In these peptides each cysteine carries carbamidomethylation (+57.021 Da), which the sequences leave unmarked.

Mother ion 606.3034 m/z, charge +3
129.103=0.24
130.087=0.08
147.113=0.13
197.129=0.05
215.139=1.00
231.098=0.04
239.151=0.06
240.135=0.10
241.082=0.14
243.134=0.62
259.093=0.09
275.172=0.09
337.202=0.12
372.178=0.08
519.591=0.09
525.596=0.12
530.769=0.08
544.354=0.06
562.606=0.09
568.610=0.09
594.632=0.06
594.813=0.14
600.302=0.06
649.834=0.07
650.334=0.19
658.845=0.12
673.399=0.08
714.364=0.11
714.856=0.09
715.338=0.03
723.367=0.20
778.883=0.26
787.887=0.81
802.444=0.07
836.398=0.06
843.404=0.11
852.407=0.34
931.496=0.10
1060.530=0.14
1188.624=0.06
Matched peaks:
673.399,y5
337.202,y5^2+
802.444,y6 +E
1060.530,y8 +EE
530.769,y8^2+
1188.624,y9 +K
594.813,y9^2+
658.845,y10^2+ +Q
723.367,y11^2+ +E
787.887,y12^2+ +E
525.596,y12^3+
243.134,b2 +Q(deam)I
372.178,b3 +E
259.093,y2-17
649.834,y10-18^2+
650.334,y10-17^2+
714.364,y11-18^2+
714.856,y11-17^2+
778.883,y12-18^2+
215.139,a2
600.302,prec-18^3+
Candidates, best first: {"Q(deam)IEEQKEEEKIREQ": "strong, 95%"}
Mods: deamidation on Q1 | Error: +1.8 ppm | Organism: Homo sapiens | Neutral mass: 1815.888 Da | Order not shown by the fragments: Q1-I2, K10-Q14

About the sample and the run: The sample was taken from Homo sapiens. Fragmented by HCD.